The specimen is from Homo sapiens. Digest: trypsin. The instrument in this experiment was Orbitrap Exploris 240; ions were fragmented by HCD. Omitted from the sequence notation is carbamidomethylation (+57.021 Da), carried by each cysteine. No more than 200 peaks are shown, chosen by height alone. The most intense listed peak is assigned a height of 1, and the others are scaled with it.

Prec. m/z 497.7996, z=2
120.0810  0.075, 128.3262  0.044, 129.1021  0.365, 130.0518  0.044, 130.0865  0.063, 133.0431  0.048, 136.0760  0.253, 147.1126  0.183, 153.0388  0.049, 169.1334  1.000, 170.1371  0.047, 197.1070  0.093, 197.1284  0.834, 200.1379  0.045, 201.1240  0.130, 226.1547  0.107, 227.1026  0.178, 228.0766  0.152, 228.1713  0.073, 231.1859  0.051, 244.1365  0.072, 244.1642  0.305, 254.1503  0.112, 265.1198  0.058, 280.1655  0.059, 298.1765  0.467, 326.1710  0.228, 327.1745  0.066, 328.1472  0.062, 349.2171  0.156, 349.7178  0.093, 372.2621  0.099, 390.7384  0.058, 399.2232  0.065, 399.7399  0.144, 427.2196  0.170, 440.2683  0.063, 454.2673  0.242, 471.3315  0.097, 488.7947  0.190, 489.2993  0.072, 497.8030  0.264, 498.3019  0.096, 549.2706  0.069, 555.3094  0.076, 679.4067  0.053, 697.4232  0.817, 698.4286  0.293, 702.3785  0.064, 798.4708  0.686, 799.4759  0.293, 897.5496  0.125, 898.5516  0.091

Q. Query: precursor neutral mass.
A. 993.585 Da, obtained as 2 × (m/z − 1.00728).

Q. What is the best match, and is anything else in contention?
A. PVTPEVKPK (prob. 99%)

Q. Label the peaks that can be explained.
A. y1-18 at 129.10, y1-17 at 130.09, y1 at 147.11, a2 at 169.13, a2 iso1 at 170.14, b2 at 197.13, int(VT) at 201.12, y2-18 at 226.15, int(PE) at 227.10, int(VK) at 228.17, y2 at 244.16, b3-18 at 280.17, b3 at 298.18, int(PEV) at 326.17, int(PEV) iso1 at 327.17, y6^2 at 349.22, y6^2 iso1 at 349.72, y3 at 372.26, y7-18^2 at 390.74, y7^2 at 399.74, int(VTPE) at 427.22, y8-18^2 at 440.27, int(PEVK) at 454.27, y4 at 471.33, p-18^2 at 488.79, p-18^2 iso1 at 489.30, p^2 at 497.80, p^2 iso1 at 498.30, y6-18 at 679.41, y6 at 697.42, y6 iso1 at 698.43, y7 at 798.47, y7 iso1 at 799.48, y8 at 897.55, y8 iso1 at 898.55